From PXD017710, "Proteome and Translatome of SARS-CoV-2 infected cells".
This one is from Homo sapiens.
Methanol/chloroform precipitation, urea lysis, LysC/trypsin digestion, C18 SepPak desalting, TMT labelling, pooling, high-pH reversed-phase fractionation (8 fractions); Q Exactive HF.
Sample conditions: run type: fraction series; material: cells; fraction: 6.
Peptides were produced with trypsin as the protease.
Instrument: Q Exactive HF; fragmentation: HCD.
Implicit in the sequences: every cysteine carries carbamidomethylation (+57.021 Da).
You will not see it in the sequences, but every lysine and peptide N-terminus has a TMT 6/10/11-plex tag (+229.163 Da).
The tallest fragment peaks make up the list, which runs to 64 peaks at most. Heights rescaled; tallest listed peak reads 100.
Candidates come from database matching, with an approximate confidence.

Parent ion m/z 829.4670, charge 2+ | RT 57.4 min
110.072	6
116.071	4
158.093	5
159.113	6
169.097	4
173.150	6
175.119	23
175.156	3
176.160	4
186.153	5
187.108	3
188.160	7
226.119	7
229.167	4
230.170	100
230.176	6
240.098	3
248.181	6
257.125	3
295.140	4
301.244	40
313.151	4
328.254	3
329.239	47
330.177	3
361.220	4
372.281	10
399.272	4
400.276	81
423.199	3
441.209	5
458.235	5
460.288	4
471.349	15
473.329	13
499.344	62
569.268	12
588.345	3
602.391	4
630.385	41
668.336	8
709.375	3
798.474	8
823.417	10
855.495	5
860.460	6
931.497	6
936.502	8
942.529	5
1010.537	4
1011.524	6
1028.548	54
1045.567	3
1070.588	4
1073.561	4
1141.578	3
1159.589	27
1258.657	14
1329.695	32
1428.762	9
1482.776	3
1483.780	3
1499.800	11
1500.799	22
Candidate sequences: {"VAVMPAGSQQVSVR": "99%"}
Chemical formula: C68[13C]4H125N20[15N]O21S
Monoisotopic mass: 1656.9184 Da
Mass error: +0.6 ppm
Share of listed intensity explained: 79%
Protein: Starch-binding domain-containing protein 1 (STBD1, O95210)
Position in protein: 254-267
Neutral mass: 1656.919 Da
Stretches of unproven order: S12-V13
Annotation:
158.093	y_1-NH3
159.113	internal-VS-CO
169.097	internal-PA
175.119	y_1
187.108	internal-VS
226.119	internal-PAG
230.170	cleaved tag
257.125	internal-QQ
301.244	a_1
313.151	internal-PAGS
329.239	b_1
361.220	y_3
372.281	a_2
400.276	b_2
441.209	internal-PAGSQ
460.288	y_4
471.349	a_3
499.344	b_3
569.268	internal-PAGSQQ
588.345	y_5
602.391	a_4
630.385	b_4
798.474	b_6
855.495	b_7
860.460	y_8
931.497	y_9
942.529	b_8
1010.537	y_10-H2O
1011.524	y_10-NH3
1028.548	y_10
1070.588	b_9
1141.578	y_11-H2O
1159.589	y_11
1258.657	y_12
1329.695	y_13